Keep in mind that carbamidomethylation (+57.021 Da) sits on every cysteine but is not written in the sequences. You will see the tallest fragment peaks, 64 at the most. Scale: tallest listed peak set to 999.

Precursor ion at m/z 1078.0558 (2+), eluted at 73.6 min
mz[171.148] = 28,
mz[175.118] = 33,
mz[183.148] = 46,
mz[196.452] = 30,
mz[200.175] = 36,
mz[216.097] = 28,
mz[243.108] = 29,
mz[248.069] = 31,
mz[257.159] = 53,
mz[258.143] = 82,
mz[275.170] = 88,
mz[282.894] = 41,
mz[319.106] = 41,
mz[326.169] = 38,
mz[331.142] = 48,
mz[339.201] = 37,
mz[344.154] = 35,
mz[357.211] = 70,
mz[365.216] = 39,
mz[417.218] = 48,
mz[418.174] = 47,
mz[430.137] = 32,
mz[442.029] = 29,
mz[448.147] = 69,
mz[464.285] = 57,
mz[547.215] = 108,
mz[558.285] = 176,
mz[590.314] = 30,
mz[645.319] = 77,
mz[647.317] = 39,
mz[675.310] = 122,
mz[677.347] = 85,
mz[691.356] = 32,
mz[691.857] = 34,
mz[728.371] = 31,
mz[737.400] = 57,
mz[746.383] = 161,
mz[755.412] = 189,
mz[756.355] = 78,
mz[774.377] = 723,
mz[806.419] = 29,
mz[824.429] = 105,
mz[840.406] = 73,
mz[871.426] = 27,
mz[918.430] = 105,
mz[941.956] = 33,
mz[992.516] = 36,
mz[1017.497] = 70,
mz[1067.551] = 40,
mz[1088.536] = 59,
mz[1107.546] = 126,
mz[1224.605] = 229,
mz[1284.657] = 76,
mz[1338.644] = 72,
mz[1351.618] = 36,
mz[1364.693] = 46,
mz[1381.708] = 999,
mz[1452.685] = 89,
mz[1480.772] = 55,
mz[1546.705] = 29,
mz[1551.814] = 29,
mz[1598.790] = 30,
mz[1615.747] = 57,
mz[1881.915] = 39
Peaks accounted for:
- 1381.708: y13
- 774.377: b7
- 558.285: y5
- 746.383: a7
- 675.310: b6
- 918.430: y8
- 275.170: y2
- 258.143: y2-NH3
- 645.319: y6
- 1284.657: y12
- 357.211: b3
- 1017.497: y9
- 448.147: ESCA internal
- 1088.536: y10
- 464.285: PPVAV internal
- 1480.772: y14
- 257.159: y2-H2O
- 331.142: CAV internal
- 418.174: SCAV internal
- 1364.693: y13-NH3
- 319.106: SCA internal
- 1067.551: b10
- 365.216: AVPP internal
- 647.317: a6
- 339.201: b3-H2O
- 200.175: a2
- 691.857: y13^2 isotope
- 691.356: y13^2
- 248.069: SC internal
- 1551.814: y15
- 871.426: b8
Sequence: KVESCAVPPVAVCLSPADQK
Certainty: 90%
PTMs: only the fixed ones; Chemical formula: C92H155N25O30S2; Theoretical neutral mass: 2154.0813 Da; Explained intensity: 64%; Backbone bonds with an ion: 11 of 19; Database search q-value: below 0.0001; From protein: Calpastatin (cast, A0A671UB59); Residues: 515-534; Organism: Sparus aurata; Precursor neutral mass: 2154.097 Da

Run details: Origin (species): Sparus aurata. Experimental condition: material: skin mucus; treatment: hypoxia. The digesting enzyme was trypsin. Spectra from Q Exactive.